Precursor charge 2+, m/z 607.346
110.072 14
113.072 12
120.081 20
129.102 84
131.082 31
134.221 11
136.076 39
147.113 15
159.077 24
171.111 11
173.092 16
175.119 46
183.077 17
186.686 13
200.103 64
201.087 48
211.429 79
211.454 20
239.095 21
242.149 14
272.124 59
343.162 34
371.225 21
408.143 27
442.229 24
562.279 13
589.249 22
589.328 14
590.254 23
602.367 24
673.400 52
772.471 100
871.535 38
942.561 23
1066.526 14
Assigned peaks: [(175.119, "y1 +R"), (602.367, "y5"), (673.400, "y6 +A"), (772.471, "y7 +V"), (871.535, "y8 +V"), (201.087, "b2 +AE"), (272.124, "b3 +A"), (343.162, "b4 +A"), (442.229, "b5 +V"), (183.077, "b2-H2O"), (173.092, "a2"), (171.111, "int AV"), (242.149, "int AAV")]
Best hit: AEAAVVAVAEKR (99%)
PTMs: none; Intensity explained: 44%; Cleavages seen: 7 of 11; Species: Homo sapiens; Measured neutral mass: 1212.677 Da

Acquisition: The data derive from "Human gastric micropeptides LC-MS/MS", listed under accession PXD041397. The sample was taken from Homo sapiens. Cleaved with trypsin. Instrument for these spectra: Orbitrap Fusion Lumos.